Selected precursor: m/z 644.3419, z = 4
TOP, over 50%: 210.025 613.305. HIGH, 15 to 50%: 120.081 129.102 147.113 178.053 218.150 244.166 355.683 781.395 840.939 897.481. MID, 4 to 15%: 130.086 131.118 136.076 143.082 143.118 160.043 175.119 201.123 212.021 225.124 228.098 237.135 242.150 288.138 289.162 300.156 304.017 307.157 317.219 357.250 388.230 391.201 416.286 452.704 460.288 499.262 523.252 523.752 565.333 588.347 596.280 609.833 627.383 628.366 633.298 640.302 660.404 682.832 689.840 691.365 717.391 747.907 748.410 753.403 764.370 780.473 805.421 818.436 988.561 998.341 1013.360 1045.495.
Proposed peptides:
1. RNIDNPALADIYTEHAHQVVVAK 99%
Modified residues: none; Monoisotopic mass: 2573.3350 Da; Species: Homo sapiens
Identified fragments: y1 = 147.113, y2 = 218.150, y3 = 317.219, y4 = 416.286, y7 = 780.473, y9 = 988.561, y11++ = 609.833, y12++ = 691.365, y13++ = 747.907, y14++ = 805.421, y15++ = 840.939, y16++ = 897.481, b4 = 499.262, b5 = 613.305, b5++ = 307.157, b6++ = 355.683, b7 = 781.395, b7++ = 391.201, y1-H2O = 129.102, y1-NH3 = 130.086, y2-NH3 = 201.123, b5-NH3 = 596.280, b7-NH3 = 764.370, a7 = 753.403, internal LAD = 300.156, imm Y = 136.076, y13++ isotope = 748.410

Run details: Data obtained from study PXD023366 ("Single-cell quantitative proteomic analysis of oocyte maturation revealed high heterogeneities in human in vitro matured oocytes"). Organism(s): Homo sapiens. Sample details: material: oocyte (single cell); time: germinal vesicle stage; treatment: none (immature). Digestion: trypsin. Instrument: Q Exactive HF (fragmentation by HCD).